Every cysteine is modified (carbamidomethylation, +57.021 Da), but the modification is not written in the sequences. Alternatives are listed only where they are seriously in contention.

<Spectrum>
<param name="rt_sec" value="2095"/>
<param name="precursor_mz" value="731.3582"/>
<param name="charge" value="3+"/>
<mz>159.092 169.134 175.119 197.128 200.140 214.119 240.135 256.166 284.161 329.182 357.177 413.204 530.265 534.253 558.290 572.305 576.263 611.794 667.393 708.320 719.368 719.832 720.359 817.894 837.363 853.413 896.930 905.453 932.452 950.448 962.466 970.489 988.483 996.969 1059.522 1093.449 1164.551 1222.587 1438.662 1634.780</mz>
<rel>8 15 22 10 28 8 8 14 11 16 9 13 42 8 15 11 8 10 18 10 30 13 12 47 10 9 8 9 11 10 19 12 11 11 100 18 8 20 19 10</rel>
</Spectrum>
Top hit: AKEASAPVSEYPGWGKETER - 0.99
Modifications: none
Theoretical neutral mass: 2191.0546 Da
Bond coverage: 13 of 19
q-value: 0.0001
Protein match: Corrinoid/iron-sulfur protein small subunit (acsD, Q07341)
Taxon: Moorella thermoacetica
Order not fixed by the main ion series: A1-K2, P7-V8, S9-E10, G15-K16, E17-E19
Identified fragments:
- 159.092: imm W
- 169.134: int. PV-CO
- 175.119: y1
- 197.128: int. PV
- 200.140: b2
- 284.161: int. PVS
- 329.182: b3
- 413.204: int. PVSE
- 530.265: y9²⁺
- 534.253: y4
- 558.290: b6
- 576.263: int. PVSEY
- 611.794: y10²⁺
- 719.368: y6
- 719.832: y12²⁺
- 817.894: y14²⁺
- 853.413: y15²⁺
- 896.930: y16²⁺
- 905.453: y7
- 932.452: y17²⁺
- 962.466: y8
- 970.489: b10
- 996.969: y18²⁺
- 1059.522: y9
- 1222.587: y10
- 1438.662: y12
- 1634.780: y14

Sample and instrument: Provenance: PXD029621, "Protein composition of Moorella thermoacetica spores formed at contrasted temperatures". Species sampled: Moorella thermoacetica ATCC 39073. Sample details: strain: ATCC 39073; material: spores; treatment: sporulation at 55 °C; medium: meat liver agar; extract: total spore protein extract. The enzyme used for digestion was trypsin. Mass spectrometer: Exactive Plus. Fragmentation method: HCD.